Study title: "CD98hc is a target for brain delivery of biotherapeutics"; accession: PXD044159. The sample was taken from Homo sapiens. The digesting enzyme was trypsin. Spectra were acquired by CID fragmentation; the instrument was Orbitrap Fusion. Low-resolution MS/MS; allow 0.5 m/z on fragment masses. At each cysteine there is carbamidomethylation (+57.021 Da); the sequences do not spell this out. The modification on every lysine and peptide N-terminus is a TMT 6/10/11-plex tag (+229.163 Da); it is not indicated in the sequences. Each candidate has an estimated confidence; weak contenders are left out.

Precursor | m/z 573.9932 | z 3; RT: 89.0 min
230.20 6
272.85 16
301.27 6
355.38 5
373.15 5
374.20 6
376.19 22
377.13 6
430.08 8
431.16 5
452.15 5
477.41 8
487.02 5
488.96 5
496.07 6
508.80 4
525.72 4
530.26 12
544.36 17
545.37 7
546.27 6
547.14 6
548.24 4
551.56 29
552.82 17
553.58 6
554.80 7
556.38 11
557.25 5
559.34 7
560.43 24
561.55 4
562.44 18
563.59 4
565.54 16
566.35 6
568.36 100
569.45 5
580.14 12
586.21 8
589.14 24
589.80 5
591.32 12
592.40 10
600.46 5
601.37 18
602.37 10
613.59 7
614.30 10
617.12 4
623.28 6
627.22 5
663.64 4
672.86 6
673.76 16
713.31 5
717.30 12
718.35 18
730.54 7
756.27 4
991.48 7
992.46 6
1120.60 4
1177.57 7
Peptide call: FTLPGSGTEGPAK, 99%
Molecular formula: C72[13C]8H128N16[15N]2O23
Calculated monoisotopic mass: 1718.9609 Da
Precursor mass error: -1.8 ppm
Matched intensity: 46%
Taxon: Homo sapiens
Measured neutral mass: 1718.958 Da
Explained peaks: y3^2+ (272.85), y4^2+ (301.27), y1 (376.19), y3 (544.36), y3 isotope (545.37), b9-H2O^2+ (551.56), y10-H2O^2+ (556.38), b9^2+ (560.43), y10^2+ (565.54), p-H2O^3+ (568.36), b10^2+ (589.14), b3 (591.32), y4 (601.37), y5 (730.54)